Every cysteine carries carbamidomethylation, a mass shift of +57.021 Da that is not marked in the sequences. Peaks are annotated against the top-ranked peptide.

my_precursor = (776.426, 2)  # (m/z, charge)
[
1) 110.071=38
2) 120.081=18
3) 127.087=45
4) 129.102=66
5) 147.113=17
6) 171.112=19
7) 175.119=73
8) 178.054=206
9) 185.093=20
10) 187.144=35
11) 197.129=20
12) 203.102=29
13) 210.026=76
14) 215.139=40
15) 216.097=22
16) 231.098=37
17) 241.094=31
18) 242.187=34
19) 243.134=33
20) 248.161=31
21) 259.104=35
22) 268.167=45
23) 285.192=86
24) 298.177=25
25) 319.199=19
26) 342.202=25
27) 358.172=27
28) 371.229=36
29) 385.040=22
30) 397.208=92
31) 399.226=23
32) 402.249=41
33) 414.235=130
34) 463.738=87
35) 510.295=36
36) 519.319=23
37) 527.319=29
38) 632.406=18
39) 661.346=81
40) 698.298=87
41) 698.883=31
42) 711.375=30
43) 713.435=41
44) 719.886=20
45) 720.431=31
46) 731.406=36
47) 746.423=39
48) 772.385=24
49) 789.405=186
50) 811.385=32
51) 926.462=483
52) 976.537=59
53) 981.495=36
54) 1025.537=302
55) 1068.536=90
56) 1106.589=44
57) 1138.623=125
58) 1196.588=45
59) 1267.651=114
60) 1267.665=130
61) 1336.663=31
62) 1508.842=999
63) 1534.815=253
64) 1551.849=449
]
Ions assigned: 110.071 [imm. H]; 175.119 [y1]; 268.167 [b2-17]; 285.192 [b2]; 342.202 [int. EIV]; 397.208 [b3-17]; 402.249 [y4]; 414.235 [b3]; 463.738 [y8^2+]; 510.295 [b8^2+]; 527.319 [b4]; 661.346 [y6]; 711.375 [y12-17^2+]; 719.886 [y12^2+]; 746.423 [b6-17]; 772.385 [y7-17]; 789.405 [y7]; 926.462 [y8]; 1025.537 [y9]; 1138.623 [y10]; 1267.651 [y11]; 1551.849 [precursor]
Candidate: LK(+43.01)EIVHQQMGGLR
Certainty: strong, 90%
Modified residues: carbamylation on K2
Elemental formula: C66H114N22O19S
Calculated monoisotopic mass: 1550.8351 Da
Share of listed intensity explained: 46%
Backbone bonds with an ion: 10 of 12
Species: Enterobacter cloacae
Measured neutral mass: 1550.837 Da
Residues the ladder does not order: G10-L12

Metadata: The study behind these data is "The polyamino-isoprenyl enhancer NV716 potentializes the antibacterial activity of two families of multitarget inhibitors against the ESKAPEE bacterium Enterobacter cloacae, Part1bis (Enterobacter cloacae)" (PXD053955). Biological source: Enterobacter cloacae. Experimental condition: strain: ATCC 23355; material: cell lysate; extract: streptavidin enrichment of click-labelled proteins. Proteins were proteolysed with trypsin. Instrument used: Q Exactive Plus. Fragment peaks have been charge-reduced to 1+ wherever their charge could be determined.